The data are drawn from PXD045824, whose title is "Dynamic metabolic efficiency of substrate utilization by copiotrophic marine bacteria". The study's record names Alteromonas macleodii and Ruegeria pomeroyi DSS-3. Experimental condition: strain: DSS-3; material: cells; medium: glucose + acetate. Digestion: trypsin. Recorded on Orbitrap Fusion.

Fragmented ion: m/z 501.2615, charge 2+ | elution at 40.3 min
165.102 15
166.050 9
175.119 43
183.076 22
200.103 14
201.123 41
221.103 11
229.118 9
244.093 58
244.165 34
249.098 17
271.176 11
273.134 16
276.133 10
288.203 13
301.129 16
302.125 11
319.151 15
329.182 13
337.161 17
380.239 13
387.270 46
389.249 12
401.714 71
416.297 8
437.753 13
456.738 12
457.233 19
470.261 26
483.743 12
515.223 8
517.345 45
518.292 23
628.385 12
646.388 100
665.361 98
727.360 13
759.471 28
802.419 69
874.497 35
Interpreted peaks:
665.361: y5
401.714: y6 2+
802.419: y6
387.270: y3
175.119: y1
183.076: b2-NH3
457.233: y7-NH3 2+
337.161: b3
301.129: int HY
273.134: int HY-CO
319.151: b3-H2O
200.103: b2
288.203: y2
456.738: y7-H2O 2+
271.176: y2-NH3
515.223: int HYDV
Best match: AQHYDVIR
Conf.: very high
Alternative assignments: none found
Modifications: none; Molecular formula: C44H68N14O13; Matched intensity: 46%; Bond coverage: 5 of 7